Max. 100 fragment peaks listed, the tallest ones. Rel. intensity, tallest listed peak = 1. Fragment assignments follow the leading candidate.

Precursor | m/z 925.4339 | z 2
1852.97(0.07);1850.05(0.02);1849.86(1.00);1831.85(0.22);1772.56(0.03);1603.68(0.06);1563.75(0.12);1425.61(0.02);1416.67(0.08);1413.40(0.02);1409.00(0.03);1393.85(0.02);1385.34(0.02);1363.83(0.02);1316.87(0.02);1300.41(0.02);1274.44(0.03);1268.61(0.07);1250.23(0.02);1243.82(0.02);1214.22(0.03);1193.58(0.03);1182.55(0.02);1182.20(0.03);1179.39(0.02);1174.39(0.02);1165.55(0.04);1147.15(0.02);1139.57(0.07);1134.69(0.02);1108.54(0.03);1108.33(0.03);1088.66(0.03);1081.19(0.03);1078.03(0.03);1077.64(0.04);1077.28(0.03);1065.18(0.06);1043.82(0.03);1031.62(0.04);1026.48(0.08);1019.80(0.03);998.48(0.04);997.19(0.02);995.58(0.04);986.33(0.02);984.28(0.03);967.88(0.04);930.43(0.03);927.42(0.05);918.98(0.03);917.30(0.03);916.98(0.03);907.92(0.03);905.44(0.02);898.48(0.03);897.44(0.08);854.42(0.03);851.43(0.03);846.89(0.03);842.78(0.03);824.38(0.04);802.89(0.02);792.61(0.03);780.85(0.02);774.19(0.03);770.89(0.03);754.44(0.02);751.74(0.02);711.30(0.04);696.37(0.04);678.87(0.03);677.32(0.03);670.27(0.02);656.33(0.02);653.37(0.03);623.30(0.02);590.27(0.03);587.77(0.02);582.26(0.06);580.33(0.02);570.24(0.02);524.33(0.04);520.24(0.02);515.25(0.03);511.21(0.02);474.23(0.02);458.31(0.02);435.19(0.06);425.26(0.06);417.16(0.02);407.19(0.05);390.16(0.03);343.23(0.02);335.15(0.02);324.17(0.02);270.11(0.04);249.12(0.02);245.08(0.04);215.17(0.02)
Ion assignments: 425.26 is y(3) +LHR; 524.33 is y(4) +V; 653.37 is y(5) +E; 897.44 is y(7) +ED; 1026.48 is y(8) +E; 1139.57 is y(9) +L; 1268.61 is y(10) +E; 435.19 is b(4); 582.26 is b(5) +F; 711.30 is b(6) +E; 824.38 is b(7) +L; 1425.61 is b(12); 270.11 is b(3)-H2O; 1849.86 is prec
Candidate peptides:
1. ASEFFELEEDEVLHR: 99%
PTMs: none
Calculated mass: 1848.8530 Da
Mass error: +0.1 ppm
Bonds covered: 8 of 14
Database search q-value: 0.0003
Protein match: Kinetochore-associated protein 1 (Kntc1, Q8C3Y4)
Location: 1833-1847
Observed mass: 1848.853 Da
Order taken from the database: A1-F4, E9-D10, L13-R15

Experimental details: The sample analysed here came from Mus musculus. Sample details: treatment: proximity-dependent biotinylation of Lima1 interactors; extract: anti-biotin antibody enrichment of biotinylated peptides. Enzyme: trypsin. The instrument in this experiment was timsTOF Pro. Fragments with a clear isotope pattern were recalculated as singly charged ions.